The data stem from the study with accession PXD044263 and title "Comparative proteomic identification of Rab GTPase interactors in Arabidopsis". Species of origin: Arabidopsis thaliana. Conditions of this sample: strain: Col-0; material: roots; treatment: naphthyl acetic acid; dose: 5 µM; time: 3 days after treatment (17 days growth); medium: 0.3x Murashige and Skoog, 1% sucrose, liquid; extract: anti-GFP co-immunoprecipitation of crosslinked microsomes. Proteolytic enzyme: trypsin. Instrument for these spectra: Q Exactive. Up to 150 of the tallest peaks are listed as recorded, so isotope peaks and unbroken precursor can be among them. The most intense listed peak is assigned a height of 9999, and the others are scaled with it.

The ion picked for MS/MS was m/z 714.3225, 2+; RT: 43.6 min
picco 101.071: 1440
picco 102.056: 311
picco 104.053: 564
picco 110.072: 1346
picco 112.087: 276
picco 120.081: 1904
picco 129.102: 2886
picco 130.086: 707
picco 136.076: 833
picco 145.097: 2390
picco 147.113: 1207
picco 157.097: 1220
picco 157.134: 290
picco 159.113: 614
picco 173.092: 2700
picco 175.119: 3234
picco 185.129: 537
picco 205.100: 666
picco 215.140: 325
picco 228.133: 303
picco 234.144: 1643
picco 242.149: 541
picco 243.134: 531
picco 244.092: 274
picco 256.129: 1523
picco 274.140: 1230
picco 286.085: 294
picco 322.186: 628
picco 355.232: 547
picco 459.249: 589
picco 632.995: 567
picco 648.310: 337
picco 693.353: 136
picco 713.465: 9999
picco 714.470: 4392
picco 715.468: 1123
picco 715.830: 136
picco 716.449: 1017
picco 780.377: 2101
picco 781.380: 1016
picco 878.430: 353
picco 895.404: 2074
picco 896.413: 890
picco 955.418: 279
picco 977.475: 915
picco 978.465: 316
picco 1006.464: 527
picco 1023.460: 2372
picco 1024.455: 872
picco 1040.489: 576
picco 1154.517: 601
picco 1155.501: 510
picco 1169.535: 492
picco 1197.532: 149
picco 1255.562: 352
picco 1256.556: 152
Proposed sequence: TATMQDSSFHFR
Match confidence: 0.99
Molecular formula: C61H90N18O20S
Calculated monoisotopic mass: 1426.6299 Da
Precursor error: +0.3 ppm
Cleavages seen: 9 of 11
Neutral mass: 1426.630 Da
Order not shown by the fragments: T1-A2, S8-F9
Ion assignments: imm Q 101.07 | imm M 104.05 | imm H 110.07 | imm R-NH3 112.09 | imm F 120.08 | a2 145.10 | b2 173.09 | y1 175.12 | int. QD 244.09 | b3-H2O 256.13 | b3 274.14 | y2 322.19 | y3 459.25 | y5 693.35 | y6 780.38 | y6 iso1 781.38 | y7 895.40 | y7 iso1 896.41 | y8 1023.46 | y8 iso1 1024.46 | y9 1154.52 | y10 1255.56 | y10 iso1 1256.56